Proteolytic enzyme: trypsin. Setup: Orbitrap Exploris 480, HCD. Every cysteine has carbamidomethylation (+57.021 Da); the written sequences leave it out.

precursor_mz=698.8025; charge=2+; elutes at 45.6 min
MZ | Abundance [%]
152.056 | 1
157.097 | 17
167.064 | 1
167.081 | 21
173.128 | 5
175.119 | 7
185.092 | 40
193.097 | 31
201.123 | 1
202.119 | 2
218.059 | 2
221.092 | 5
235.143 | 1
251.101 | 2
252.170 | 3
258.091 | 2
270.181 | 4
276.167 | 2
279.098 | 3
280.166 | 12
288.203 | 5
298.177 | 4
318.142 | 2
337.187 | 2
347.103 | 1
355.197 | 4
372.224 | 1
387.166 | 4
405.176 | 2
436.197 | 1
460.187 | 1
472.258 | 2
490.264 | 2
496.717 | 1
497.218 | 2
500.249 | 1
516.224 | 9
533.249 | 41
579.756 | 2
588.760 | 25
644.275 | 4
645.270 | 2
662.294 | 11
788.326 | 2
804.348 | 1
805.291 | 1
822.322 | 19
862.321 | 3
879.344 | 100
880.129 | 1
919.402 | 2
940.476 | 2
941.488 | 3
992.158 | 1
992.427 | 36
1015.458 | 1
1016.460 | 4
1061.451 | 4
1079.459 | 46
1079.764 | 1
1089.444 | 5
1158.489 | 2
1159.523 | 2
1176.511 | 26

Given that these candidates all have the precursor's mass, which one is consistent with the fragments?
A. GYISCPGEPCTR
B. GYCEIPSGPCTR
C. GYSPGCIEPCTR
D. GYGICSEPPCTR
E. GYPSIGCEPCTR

E, namely GYPSIGCEPCTR.

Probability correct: 99%
Peak identities:
157.097 int PS-CO
167.081 int PS-H2O
173.128 int SI-CO
175.119 y1
185.092 int PS
193.097 a2
201.123 int SI
218.059 int GC
221.092 b2
258.091 int PC
276.167 y2
280.166 int PSI-H2O
298.177 int PSI
318.142 b3
347.103 int GCE
355.197 int PSIG
387.166 b4-H2O
405.176 b4
436.197 y3
460.187 int IGCE
496.717 y8²⁺
497.218 y8²⁺+i
500.249 b5-H2O
516.224 y4-NH3
533.249 y4
579.756 y10-H2O²⁺
588.760 y10²⁺
644.275 y5-H2O
645.270 y5-NH3
662.294 y5
805.291 y6-NH3
822.322 y6
862.321 y7-NH3
879.344 y7
992.427 y8
1061.451 y9-H2O
1079.459 y9
1176.511 y10